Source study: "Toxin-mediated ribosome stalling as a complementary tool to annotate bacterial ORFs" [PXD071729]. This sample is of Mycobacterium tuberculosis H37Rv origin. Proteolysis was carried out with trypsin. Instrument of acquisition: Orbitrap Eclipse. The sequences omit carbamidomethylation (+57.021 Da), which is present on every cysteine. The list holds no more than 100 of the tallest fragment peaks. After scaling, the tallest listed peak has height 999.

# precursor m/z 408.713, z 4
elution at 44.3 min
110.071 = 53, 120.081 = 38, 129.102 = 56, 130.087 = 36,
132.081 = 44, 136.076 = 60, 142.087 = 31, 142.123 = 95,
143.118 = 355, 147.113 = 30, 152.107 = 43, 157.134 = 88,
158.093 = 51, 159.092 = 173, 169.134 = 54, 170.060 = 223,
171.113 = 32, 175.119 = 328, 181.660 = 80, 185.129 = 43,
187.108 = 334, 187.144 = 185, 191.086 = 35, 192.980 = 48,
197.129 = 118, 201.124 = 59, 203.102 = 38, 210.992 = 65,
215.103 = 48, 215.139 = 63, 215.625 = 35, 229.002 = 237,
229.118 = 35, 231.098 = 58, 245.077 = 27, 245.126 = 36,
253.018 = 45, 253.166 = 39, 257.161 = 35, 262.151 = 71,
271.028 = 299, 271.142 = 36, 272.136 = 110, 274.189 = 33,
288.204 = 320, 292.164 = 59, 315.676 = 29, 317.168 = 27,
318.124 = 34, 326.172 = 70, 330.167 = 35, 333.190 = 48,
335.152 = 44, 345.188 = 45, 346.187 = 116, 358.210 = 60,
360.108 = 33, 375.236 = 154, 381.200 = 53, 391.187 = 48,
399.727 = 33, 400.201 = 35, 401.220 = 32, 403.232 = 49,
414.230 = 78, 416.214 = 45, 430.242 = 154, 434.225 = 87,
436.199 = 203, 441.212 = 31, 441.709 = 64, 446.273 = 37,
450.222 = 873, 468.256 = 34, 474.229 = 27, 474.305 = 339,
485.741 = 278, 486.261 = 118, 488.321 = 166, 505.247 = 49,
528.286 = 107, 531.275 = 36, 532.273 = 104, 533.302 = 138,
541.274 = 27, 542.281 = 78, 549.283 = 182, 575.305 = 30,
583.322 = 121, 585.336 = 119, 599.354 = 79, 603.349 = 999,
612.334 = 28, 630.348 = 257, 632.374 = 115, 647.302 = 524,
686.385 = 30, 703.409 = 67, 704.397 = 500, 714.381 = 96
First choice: REGRPSTDAILTCR [0.90]
Modifications: only the fixed ones | Formula: C65H114N24O23S | Calculated mass: 1630.8209 Da | Bonds covered: 6 of 13 | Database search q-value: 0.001 | Observed mass: 1630.823 Da | Stretches of unproven order: R1-D8
Ion assignments:
- y1-17, 158.093
- y1, 175.119
- y2-17, 318.124
- y2, 335.152
- y3, 436.199
- b8-18^2+, 441.212
- b8-17^2+, 441.709
- b8^2+, 450.222
- b9^2+, 485.741
- y4-18, 531.275
- b10^2+, 542.281
- y4, 549.283
Further peaks fit a co-eluting peptide: LAVSTAVR, 2+, precursor 408.75. Ions: b2 185.129, y2 274.189, y4 446.273, y5 533.302, y6 632.374, y7 703.409